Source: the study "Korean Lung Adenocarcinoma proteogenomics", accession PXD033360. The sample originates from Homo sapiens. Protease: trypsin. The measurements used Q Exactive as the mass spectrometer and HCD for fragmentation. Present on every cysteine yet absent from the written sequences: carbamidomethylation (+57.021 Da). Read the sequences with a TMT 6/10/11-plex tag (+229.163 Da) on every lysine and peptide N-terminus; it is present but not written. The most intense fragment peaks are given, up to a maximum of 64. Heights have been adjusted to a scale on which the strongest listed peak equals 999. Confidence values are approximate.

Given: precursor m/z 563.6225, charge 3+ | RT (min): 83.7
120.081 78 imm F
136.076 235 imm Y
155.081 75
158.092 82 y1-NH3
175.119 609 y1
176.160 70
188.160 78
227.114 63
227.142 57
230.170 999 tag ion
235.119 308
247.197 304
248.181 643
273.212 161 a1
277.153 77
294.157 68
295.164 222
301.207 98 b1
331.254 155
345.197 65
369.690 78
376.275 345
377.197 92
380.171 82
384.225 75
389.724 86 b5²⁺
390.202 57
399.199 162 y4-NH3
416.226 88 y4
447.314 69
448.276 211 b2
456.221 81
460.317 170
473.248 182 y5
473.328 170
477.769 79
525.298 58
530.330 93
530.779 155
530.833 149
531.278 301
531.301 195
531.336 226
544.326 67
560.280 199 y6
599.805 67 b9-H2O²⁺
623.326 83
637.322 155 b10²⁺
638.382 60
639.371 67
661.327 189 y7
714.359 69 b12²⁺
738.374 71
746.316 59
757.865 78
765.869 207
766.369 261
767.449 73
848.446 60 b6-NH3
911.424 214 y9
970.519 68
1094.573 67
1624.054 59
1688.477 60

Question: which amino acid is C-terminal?
The residue is arginine (R).

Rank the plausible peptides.
AFSSRSYTSGPGSR
Estimated probability: 0.99

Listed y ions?
y1, y4, y5, y6, y7 and y9.

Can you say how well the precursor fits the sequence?
A theoretical m/z of 563.6233 puts the error at -1.4 ppm.

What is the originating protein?
Keratin, type II cytoskeletal 8 (KRT8, P05787), residues 19 to 32.

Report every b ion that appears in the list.
b1, b2, b5, b10 and b12.